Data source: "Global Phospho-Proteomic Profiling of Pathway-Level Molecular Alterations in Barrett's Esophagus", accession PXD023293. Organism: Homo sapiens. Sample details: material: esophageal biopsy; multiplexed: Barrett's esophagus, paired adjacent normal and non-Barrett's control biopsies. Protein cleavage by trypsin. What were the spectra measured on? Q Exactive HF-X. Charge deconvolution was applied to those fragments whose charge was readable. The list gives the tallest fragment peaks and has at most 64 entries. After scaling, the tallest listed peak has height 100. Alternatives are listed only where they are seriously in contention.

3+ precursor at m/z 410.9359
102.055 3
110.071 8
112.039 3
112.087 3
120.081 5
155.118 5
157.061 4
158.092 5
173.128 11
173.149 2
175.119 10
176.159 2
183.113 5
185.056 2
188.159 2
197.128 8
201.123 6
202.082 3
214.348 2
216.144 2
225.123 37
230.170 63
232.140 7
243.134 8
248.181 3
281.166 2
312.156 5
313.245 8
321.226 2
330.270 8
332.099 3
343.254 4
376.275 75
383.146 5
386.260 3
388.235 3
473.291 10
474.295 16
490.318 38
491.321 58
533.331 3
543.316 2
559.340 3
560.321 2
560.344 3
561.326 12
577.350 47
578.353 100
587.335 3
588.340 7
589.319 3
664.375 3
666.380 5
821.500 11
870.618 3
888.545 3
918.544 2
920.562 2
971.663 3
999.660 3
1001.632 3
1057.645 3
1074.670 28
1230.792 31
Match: [TMT6plex]-LIGK[TMT6plex]EGR (fairly confident)
Modified residues: a TMT 6/10/11-plex tag on the N-terminus and a TMT 6/10/11-plex tag on K4; Formula: C49[13C]8H101N13[15N]2O14; Intensity explained: 19%; Bond coverage: 5 of 6; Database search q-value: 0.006; Residues whose order the peaks leave open: G3-K4
Peaks accounted for: 102.055 = E immonium | 112.087 = R-NH3 immonium | 158.092 = y1-NH3 | 175.119 = y1 | 230.170 = intact tag | 232.140 = y2 | 343.254 = b1 | 388.235 = y5++ | 870.618 = b4 | 888.545 = y6 | 971.663 = a5 | 999.660 = b5 | 1230.792 = prec